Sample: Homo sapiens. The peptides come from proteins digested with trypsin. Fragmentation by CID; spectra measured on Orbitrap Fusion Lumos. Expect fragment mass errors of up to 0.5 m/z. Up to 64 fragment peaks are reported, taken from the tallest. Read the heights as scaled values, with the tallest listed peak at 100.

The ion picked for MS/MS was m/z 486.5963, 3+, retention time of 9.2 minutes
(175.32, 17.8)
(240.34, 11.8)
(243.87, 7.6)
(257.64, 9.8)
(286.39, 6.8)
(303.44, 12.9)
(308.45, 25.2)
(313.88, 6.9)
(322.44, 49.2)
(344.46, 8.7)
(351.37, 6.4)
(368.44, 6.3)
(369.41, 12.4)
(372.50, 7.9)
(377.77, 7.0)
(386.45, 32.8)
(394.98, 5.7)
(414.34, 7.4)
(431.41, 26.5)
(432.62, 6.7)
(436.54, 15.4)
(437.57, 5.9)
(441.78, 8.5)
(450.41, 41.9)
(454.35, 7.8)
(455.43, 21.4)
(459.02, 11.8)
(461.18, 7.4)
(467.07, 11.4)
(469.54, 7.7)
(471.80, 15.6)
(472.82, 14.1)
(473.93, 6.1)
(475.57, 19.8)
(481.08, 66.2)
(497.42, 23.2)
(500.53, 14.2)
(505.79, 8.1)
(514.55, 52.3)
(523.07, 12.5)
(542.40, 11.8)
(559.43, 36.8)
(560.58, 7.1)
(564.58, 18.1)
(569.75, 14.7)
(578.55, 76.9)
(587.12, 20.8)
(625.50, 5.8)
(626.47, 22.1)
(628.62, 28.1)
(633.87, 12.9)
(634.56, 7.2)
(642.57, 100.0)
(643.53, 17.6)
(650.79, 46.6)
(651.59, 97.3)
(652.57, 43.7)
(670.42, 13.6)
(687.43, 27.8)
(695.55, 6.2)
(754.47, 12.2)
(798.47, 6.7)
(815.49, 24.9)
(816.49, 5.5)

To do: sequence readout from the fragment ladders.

The precursor at m/z 486.5963, charge 3+, has a neutral mass of 1456.767 Da.

The y series is read from the C-terminus and starts from water plus a proton (19.018):
y1 175.32: +156.30 = R
y2 303.44: +128.12 = Q
y3 431.41: +127.97 = Q
y4 559.43: +128.02 = Q
y5 687.43: +128.00 = Q
y6 815.49: +128.06 = Q
Delta mass, final y ion to intact peptide (MH+): 642.28 = an unresolved gap

Combined: <642.28>QQQQQR. These steps give only the mass of each gap.

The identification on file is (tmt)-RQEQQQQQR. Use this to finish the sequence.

Gap 642.28 -> (tmt)-RQE (642.365)
Calculated mass 1456.770 Da; observed 1456.767 Da.

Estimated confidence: 99%
Labelled peaks: 175.32 y1 | 286.39 y2-NH3 | 303.44 y2 | 322.44 b3 2+ | 344.46 y5 2+ | 386.45 b1 or b4 2+ | 414.34 y3-NH3 | 431.41 y3 | 450.41 b5 2+ | 481.08 p-H2O 3+ | 497.42 b2-NH3 | 514.55 b6 2+ or b2 | 542.40 y4-NH3 | 559.43 y4 | 560.58 y4 isotope | 578.55 b7 2+ | 625.50 b3-H2O | 626.47 b3-NH3 | 642.57 b8 2+ | 687.43 y5 | 815.49 y6 | 816.49 y6 isotope